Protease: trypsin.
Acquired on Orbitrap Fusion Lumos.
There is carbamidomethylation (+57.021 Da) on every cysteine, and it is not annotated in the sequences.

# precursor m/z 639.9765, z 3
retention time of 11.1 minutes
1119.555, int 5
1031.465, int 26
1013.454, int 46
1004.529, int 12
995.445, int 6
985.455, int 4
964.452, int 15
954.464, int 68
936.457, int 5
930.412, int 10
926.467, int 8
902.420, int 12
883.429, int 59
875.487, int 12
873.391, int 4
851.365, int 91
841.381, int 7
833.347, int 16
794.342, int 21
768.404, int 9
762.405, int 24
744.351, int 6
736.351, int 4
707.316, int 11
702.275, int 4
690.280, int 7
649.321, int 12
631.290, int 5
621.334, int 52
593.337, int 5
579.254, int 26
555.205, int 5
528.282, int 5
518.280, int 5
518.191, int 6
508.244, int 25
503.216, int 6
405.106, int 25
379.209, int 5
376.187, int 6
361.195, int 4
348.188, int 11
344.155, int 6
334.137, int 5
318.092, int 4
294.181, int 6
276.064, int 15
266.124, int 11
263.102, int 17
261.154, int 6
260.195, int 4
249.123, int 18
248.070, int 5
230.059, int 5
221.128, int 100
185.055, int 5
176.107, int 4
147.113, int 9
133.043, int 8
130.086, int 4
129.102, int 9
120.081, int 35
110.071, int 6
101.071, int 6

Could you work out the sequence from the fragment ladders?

Charge 3+ and m/z 639.9765 put the neutral mass of the precursor at 1916.908 Da.

The y-ion series, read from the C-terminus, with a start of 19.018 (water plus a proton):
y1 147.113: +128.095 = K
y2 261.154: +114.041 = N
y3 348.188: +87.034 = S
y5 579.254: +231.066 = a gap that could be A + C(+57.02)
y6 707.316: +128.062 = Q
y7 794.342: +87.026 = S
y8 851.365: +57.023 = G
y9 964.452: +113.087 = L/I
MH+ exceeds the last y ion by 953.46, corresponding to a stretch of undetermined residues

b series | from N-terminus | start H+ (1.007):
b2 266.124: +265.117 = a gap that could be H + Q
b3 379.209: +113.085 = L/I
b4 508.244: +129.035 = E
b5 621.334: +113.090 = L/I
b6 768.404: +147.070 = F
b7 883.429: +115.025 = D
b8 954.464: +71.035 = A

Putting the steps together: [265.117 Da]LELFDALGSQ[231.066 Da]SNK. This is not a full sequence. Read L as L or I.

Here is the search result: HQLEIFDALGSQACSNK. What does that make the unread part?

The gap of 265.117 is HQ, calculated 265.117.
The gap of 231.066 is AC[Carbamidomethyl], calculated 231.068.
The whole peptide comes to 1916.905 Da, against 1916.908 measured.

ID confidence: 0.99
Annotation: 101.071 immonium Q | 110.071 immonium H | 120.081 immonium F | 129.102 y1-H2O | 130.086 y1-NH3 | 133.043 immonium C(cam) | 147.113 y1 | 230.059 int. CS-H2O | 248.070 int. CS | 261.154 y2 | 263.102 int. FD | 266.124 b2 | 334.137 int. FDA | 344.155 int. GSQA | 348.188 y3 | 361.195 b3-H2O | 376.187 b6-NH3^2 | 379.209 b3 | 508.244 b4 | 579.254 y5 | 593.337 a5 | 621.334 b5 | 690.280 y6-NH3 | 707.316 y6 | 768.404 b6 | 794.342 y7 | 833.347 y8-H2O | 851.365 y8 | 883.429 b7 | 926.467 a8 | 936.457 b8-H2O | 954.464 b8 | 964.452 y9